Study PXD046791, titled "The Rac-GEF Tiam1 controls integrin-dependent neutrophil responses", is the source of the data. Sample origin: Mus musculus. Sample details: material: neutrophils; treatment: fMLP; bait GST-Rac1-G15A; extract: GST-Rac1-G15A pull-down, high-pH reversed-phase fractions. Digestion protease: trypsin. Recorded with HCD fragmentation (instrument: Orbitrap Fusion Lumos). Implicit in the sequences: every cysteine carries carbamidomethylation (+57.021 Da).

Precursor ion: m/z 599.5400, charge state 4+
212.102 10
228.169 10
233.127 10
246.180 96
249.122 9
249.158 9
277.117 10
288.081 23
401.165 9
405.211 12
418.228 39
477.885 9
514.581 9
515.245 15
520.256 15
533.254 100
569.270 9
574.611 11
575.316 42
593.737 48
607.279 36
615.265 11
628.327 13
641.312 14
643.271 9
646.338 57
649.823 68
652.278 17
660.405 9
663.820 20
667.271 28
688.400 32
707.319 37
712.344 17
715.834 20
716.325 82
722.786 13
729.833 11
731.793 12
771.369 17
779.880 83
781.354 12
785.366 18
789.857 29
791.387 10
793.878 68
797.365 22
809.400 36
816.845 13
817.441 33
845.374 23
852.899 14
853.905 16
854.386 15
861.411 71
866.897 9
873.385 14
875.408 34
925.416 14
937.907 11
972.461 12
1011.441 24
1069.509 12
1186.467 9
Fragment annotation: no ion series assigned
Sequence: not identified
Observed mass: 2394.131 Da